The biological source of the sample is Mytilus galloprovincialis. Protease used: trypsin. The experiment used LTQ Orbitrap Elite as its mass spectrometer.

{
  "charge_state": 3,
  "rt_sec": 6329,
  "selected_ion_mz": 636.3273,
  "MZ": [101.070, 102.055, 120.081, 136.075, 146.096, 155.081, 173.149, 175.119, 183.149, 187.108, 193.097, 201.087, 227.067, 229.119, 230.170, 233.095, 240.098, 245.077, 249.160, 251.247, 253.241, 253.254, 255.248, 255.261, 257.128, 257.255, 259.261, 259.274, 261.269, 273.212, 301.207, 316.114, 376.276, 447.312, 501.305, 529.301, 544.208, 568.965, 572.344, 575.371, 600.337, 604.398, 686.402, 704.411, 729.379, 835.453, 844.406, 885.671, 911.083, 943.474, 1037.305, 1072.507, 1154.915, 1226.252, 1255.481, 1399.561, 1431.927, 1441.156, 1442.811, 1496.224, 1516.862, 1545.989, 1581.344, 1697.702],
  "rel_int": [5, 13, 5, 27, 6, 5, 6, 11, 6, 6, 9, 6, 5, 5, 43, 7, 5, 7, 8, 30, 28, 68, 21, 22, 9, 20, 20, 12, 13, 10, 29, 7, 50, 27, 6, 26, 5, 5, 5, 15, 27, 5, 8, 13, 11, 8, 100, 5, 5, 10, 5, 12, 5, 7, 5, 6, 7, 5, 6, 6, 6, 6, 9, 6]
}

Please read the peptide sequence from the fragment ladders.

The precursor m/z of 636.3273 at charge 3+ translates to a neutral mass of 1905.960 Da.

The y ladder begins at 19.018 (water plus a proton) and is read from the C-terminus:
y1 376.276: +357.258 = K(+229.16)
y2 447.312: +71.036 = A
y3 575.371: +128.059 = Q
y4 704.411: +129.040 = E
y5 835.453: +131.042 = M
What remains between the final y ion and the whole peptide (MH+)? 1071.51 = unidentified residues

With a proton (1.007) as the starting point, the b ladder from the N-terminus reads:
b1 301.207: +300.200 = A with the terminal +229.16
b3 529.301: +228.094 = possibly D + L/I, or E + V, or M + P, or N + N (order not shown)
b4 600.337: +71.036 = A
b5 729.379: +129.042 = E
b6 844.406: +115.027 = D
b7 943.474: +99.068 = V
b8 1072.507: +129.033 = E

The steps fix [TMT6plex]-A<228.094>AEDVEMEQAK[TMT6plex], where a mass stands for residues that they leave open.

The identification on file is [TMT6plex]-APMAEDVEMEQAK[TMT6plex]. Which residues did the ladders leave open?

Gap 228.094 -> PM (228.093)
Calculated mass 1905.958 Da; observed 1905.960 Da.

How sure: very strong, 99%
Fragment ions: imm Q 101.070, imm E 102.055, whole tag 230.170, a1 273.212, b1 301.207, internal AED 316.114, y1 376.276, y2 447.312, a3 501.305, b3 529.301, internal PMAED 544.208, a4 572.344, y3 575.371, b4 600.337, y4-H2O 686.402, y4 704.411, b5 729.379, y5 835.453, b6 844.406, b7 943.474, b8 1072.507